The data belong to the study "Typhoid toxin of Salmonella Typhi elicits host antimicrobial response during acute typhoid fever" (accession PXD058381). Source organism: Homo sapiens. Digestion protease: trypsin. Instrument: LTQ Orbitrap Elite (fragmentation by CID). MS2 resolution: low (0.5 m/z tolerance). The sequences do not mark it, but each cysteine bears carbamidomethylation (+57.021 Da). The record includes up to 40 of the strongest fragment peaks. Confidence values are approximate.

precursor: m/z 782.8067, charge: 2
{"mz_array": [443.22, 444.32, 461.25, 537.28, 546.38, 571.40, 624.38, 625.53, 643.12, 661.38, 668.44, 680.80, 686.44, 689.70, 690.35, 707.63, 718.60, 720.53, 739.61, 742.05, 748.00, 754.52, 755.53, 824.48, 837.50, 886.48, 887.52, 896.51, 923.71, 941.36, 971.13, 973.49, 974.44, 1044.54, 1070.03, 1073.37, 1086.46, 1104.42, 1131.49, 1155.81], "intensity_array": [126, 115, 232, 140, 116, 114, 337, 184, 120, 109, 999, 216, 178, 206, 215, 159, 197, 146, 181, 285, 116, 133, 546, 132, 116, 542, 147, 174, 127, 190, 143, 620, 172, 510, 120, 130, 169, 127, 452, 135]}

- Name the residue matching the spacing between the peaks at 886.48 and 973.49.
  For a gap of 87.01, the match is serine (S), with residue mass 87.03.

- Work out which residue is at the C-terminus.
  Lysine (K)

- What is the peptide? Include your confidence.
  1. GESCSASMMYQEGK (99%)

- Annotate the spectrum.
  y(4) 461.25, y(5) 624.38, y(6) 755.53, y(7) 886.48, y(8) 973.49, y(9) 1044.54, y(10) 1131.49, y(13)++ 754.52, b(9) 941.36, b(10) 1104.42, b(7)-H2O 661.38, b(10)-H2O 1086.46, y(5) isotope 625.53, y(7) isotope 887.52, y(8) isotope 974.44